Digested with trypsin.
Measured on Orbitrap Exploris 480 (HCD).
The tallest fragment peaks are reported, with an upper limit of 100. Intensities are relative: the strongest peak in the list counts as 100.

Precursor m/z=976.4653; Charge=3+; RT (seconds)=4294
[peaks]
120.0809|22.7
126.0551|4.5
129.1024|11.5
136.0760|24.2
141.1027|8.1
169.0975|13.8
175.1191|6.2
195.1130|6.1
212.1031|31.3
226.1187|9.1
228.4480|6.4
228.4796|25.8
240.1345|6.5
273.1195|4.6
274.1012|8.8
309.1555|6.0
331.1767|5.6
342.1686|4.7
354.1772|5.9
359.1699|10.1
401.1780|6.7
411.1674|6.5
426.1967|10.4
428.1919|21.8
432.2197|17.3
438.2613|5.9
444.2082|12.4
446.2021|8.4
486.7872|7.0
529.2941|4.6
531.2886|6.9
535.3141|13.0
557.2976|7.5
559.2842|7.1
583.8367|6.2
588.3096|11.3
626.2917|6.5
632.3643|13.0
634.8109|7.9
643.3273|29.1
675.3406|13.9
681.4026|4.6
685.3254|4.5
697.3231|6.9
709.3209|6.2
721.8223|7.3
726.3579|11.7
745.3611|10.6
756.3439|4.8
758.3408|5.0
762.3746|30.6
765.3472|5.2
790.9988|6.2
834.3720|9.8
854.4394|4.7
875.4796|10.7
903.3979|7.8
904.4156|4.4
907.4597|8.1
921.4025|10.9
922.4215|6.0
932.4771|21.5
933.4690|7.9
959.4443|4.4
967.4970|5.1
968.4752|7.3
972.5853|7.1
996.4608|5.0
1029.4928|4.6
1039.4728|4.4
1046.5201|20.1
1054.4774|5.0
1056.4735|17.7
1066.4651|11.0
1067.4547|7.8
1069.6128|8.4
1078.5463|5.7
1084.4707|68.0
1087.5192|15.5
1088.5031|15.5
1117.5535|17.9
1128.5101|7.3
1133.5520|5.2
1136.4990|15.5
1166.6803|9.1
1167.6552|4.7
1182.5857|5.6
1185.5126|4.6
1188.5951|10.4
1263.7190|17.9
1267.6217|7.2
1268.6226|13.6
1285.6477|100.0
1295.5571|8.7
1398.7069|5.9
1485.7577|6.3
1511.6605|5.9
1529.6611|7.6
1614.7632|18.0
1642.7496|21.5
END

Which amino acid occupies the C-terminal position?
K = lysine.

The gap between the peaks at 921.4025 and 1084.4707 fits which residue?
The gap is 163.0682, which matches tyrosine (Y), residue mass 163.0633.

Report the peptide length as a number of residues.
The peptide is 30 residues long.

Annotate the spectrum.
432.2197  y6
531.2886  y7
588.3096  y8
675.3406  y9
762.3746  y10
932.4771  y12
1046.5201  y13
1117.5535  y14
559.2842  y14^2
1188.5951  y15
1285.6477  y16
643.3273  y16^2
1485.7577  y18
834.3720  b7
921.4025  b8
1084.4707  b9
1295.5571  b11
721.8223  b12^2
1529.6611  b13
1642.7496  b14
129.1024  y1-H2O
1029.4928  y13-NH3
1268.6226  y16-NH3
634.8109  y16-NH3^2
903.3979  b8-H2O
1066.4651  b9-H2O
1511.6605  b13-H2O
1056.4735  a9
141.1027  int. PA-CO
169.0975  int. PA
212.1031  int. PN
240.1345  int. PAA
274.1012  int. ESG
354.1772  int. PAAN
359.1699  int. PNF
446.2021  int. PNFS
120.0809  immonium F
136.0760  immonium Y

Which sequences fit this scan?
EQRESGFSYPNFSLPAANGLSSGVGGGGGK
P(correct): 99%
Runners-up: n/a